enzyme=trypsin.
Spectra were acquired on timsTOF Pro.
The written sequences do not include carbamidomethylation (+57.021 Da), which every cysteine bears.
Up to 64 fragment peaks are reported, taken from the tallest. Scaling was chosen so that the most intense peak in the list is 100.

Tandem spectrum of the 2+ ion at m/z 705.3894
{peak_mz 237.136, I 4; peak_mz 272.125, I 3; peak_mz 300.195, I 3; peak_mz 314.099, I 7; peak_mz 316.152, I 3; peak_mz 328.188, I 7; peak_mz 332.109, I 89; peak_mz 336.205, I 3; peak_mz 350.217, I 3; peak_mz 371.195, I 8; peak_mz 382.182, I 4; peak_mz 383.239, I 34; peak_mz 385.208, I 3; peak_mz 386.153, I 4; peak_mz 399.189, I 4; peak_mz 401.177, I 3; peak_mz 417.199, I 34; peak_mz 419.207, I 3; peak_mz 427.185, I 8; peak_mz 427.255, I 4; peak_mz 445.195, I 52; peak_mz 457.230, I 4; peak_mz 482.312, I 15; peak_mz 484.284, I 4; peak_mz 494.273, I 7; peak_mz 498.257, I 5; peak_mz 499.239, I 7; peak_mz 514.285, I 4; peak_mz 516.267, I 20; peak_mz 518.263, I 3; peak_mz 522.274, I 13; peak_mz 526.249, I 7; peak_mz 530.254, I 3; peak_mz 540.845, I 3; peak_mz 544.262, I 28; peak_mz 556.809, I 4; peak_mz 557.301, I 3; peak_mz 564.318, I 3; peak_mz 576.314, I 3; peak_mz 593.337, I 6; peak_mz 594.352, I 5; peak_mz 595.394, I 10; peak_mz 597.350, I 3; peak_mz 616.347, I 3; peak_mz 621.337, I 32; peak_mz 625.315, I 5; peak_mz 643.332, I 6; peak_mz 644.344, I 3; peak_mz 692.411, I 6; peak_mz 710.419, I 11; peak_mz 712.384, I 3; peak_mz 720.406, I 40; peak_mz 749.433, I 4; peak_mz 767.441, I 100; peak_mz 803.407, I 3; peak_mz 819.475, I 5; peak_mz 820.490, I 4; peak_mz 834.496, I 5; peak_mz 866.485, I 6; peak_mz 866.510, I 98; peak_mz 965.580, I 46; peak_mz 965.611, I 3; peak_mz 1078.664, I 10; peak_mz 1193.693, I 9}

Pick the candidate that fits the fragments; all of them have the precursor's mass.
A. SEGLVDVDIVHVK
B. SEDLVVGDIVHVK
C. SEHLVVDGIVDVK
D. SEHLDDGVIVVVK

Select B (SEDLVVGDIVHVK). Matched b and y ions by option: 6 for A, 14 for B, 3 for C and 3 for D.

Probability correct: 0.99
Peaks accounted for:
383.239 → y(3)
482.312 → y(4)
595.394 → y(5)
710.419 → y(6)
767.441 → y(7)
866.510 → y(8)
965.580 → y(9)
1078.664 → y(10)
1193.693 → y(11)
597.350 → y(11)²⁺
332.109 → b(3)
445.195 → b(4)
544.262 → b(5)
643.332 → b(6)
692.411 → y(6)-H2O
749.433 → y(7)-H2O
314.099 → b(3)-H2O
427.185 → b(4)-H2O
526.249 → b(5)-H2O
625.315 → b(6)-H2O
417.199 → a(4)
516.267 → a(5)
237.136 → int. VH
272.125 → int. VGD
328.188 → int. DLV
336.205 → int. VHV
350.217 → int. IVH
371.195 → int. VVGD
385.208 → int. VGDI
427.255 → int. DLVV
457.230 → int. EDLV